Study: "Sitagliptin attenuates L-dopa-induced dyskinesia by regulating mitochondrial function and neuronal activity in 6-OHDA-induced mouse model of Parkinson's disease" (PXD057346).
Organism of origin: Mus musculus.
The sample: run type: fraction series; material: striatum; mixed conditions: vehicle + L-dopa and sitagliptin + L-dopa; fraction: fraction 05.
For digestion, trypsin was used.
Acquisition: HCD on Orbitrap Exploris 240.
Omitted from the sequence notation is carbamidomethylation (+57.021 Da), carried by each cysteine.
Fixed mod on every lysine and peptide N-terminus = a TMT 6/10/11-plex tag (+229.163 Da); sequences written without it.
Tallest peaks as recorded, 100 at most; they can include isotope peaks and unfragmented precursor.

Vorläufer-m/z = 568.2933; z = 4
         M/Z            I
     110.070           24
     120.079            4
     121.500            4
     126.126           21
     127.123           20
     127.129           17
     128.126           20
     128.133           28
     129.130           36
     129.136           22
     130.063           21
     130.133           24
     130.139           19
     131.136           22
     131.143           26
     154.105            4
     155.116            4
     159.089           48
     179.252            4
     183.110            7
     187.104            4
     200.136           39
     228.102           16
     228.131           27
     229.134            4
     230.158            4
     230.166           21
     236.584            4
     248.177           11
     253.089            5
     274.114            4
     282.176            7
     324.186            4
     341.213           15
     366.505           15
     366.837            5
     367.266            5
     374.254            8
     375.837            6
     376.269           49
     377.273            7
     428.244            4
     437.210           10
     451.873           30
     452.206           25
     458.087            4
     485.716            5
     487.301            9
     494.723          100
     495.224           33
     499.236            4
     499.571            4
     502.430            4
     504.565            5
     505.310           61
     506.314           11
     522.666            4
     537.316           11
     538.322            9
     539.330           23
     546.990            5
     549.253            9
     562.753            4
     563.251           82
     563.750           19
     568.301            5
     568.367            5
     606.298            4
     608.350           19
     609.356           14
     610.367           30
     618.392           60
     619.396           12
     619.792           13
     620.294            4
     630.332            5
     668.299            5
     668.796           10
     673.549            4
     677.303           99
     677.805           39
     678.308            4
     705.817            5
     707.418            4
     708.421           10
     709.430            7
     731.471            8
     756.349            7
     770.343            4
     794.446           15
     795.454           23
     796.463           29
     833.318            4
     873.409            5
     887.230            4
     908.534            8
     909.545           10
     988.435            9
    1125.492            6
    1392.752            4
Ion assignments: 110.070 is imm. H, 126.126 is reporter ion, 127.123 is reporter ion, 127.129 is reporter ion, 128.126 is reporter ion, 128.133 is reporter ion, 129.130 is reporter ion, 129.136 is reporter ion, 130.133 is reporter ion, 130.139 is reporter ion, 131.136 is reporter ion, 131.143 is reporter ion, 159.089 is imm. W, 230.166 is whole tag, 253.089 is internal DH, 375.837 is b7+++, 376.269 is y1+, 377.273 is y1+ iso1, 428.244 is y8+++, 437.210 is b5++, 451.873 is b9+++, 452.206 is b9+++ iso1, 485.716 is b6-H2O++, 487.301 is y2-H2O+, 494.723 is b6++, 495.224 is b6++ iso1, 505.310 is y2+, 506.314 is y2+ iso1, 563.251 is b7++, 563.750 is b7++ iso1, 618.392 is y3+, 619.396 is y3+ iso1, 619.792 is b8++, 620.294 is b8++ iso1, 630.332 is b3+, 668.299 is b9-H2O++, 668.796 is b9-NH3++, 677.303 is b9++, 677.805 is b9++ iso1, 678.308 is b9++ iso2, 731.471 is y4+, 770.343 is b10++, 873.409 is b5+, 988.435 is b6+, 1125.492 is b7+
ID: ERDQDDHIDWLLEK
Confidence: confident
Chemical formula: C94[13C]8H158N24[15N]2O32 | Theoretical neutral mass: 2269.1745 Da | Error: -13.4 ppm | Explained intensity: 68% | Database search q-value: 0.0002 | Organism: Mus musculus | Neutral mass: 2269.144 Da | Order not shown by the fragments: E1-D3, Q4-D5